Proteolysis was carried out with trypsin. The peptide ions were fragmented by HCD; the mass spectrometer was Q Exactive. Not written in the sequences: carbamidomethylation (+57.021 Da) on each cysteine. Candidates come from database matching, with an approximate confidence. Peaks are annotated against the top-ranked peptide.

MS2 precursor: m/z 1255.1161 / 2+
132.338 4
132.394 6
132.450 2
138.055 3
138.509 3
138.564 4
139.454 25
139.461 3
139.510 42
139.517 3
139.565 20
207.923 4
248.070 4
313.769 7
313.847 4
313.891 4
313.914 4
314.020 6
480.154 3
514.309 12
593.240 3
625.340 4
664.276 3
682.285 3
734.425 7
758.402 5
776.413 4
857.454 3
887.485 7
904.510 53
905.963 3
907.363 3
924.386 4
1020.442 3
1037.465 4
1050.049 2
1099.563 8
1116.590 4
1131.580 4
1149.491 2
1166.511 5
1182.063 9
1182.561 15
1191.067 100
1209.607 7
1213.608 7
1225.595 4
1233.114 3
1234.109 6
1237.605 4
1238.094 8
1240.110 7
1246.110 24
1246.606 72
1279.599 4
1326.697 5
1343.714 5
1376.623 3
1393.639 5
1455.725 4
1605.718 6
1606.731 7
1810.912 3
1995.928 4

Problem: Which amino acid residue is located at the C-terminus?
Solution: Lysine [K].

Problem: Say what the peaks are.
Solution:
248.070: b_2
480.154: b_4-H2O
514.309: y_4
593.240: b_5-H2O
664.276: b_6-H2O
682.285: b_6
857.454: y_14^2+
887.485: y_7-NH3
904.510: y_7
905.963: y_15-NH3^2+
907.363: b_8-NH3
924.386: b_8
1020.442: b_9-NH3
1037.465: b_9
1050.049: y_18^2+
1099.563: y_9-NH3
1116.590: y_9
1131.580: y_19^2+
1149.491: b_10-NH3
1166.511: b_10
1182.063: b_20^2+
1182.561: b_20^2+ isotope
1213.608: y_10-NH3
1246.110: precursor-H2O^2+
1246.606: precursor-NH3^2+
1279.599: b_11
1326.697: y_11-NH3
1343.714: y_11
1376.623: b_12-NH3
1393.639: b_12
1455.725: y_12-NH3
1605.718: b_14
1606.731: b_14 isotope
1810.912: y_15-NH3
1995.928: b_17

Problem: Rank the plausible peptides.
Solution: SCYSLANQLELNPDFSRPNRK (confidence 99%)

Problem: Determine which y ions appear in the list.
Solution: y4, y7, y9, y11, y14, y18 and y19.

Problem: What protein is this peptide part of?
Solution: Glycogen debranching enzyme (AGL, P35573), residues 171 to 191.

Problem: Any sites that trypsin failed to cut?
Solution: 1 altogether: after R20.